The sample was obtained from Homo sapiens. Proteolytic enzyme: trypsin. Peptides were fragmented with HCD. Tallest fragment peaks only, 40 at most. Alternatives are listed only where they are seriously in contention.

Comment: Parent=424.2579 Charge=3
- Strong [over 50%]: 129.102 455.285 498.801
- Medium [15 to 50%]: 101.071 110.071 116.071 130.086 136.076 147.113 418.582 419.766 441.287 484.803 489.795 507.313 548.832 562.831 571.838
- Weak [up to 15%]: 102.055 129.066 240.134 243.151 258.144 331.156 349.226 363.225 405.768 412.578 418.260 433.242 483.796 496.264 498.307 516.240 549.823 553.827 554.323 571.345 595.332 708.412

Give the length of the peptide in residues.
11 amino acid residues.

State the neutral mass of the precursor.
Neutral mass = 3 × (m/z − 1.00728) = 1269.752 Da.

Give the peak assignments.
129.102 -> y1-H2O+, 498.801 -> b9++, 455.285 -> b8++, 562.831 -> b10++, 147.113 -> y1+, 130.086 -> y1-NH3+, 489.795 -> b9-H2O++, 548.832 -> y10-H2O++, 418.582 -> p-NH3+++, 419.766 -> b7++, 101.071 -> immonium Q, 258.144 -> y2-NH3+, 363.225 -> b6++, 554.323 -> b10-NH3++, 553.827 -> b10-H2O++, 102.055 -> immonium E, 595.332 -> b5-NH3+, 496.264 -> b4-NH3+, 433.242 -> y4+, 708.412 -> b6-NH3+

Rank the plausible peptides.
RAREVLLASQK
How sure: 0.99
Could also be: none in contention

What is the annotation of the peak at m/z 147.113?
The ion y1+ gives the peak at m/z 147.113; it corresponds to the last residue (K), charge 1+.